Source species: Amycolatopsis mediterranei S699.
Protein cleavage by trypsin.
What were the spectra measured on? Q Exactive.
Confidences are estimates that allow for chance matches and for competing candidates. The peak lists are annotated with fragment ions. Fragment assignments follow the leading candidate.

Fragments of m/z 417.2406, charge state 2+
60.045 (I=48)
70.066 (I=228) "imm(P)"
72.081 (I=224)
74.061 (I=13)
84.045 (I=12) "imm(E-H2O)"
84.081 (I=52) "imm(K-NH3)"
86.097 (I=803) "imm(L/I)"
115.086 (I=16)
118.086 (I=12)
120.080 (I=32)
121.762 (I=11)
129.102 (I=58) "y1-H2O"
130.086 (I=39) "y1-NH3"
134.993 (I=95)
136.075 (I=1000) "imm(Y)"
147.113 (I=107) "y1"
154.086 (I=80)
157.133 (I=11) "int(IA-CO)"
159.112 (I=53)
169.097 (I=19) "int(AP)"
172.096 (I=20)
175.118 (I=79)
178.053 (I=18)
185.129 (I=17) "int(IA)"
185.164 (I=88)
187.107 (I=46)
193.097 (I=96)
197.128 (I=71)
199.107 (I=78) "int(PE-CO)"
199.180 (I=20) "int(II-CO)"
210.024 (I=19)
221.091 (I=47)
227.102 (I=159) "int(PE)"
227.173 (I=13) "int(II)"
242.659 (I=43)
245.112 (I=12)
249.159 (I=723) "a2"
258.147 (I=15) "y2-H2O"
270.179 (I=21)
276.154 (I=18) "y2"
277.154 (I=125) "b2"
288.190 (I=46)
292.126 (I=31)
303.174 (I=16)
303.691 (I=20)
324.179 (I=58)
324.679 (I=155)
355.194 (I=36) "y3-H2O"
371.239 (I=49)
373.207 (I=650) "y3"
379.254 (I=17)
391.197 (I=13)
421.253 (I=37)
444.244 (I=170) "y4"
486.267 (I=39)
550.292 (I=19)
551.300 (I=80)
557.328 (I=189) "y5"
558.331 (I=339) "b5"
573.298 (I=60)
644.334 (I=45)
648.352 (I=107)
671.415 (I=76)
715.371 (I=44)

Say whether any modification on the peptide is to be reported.
None.

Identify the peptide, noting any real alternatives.
YIIAPEK
Confidence: almost certain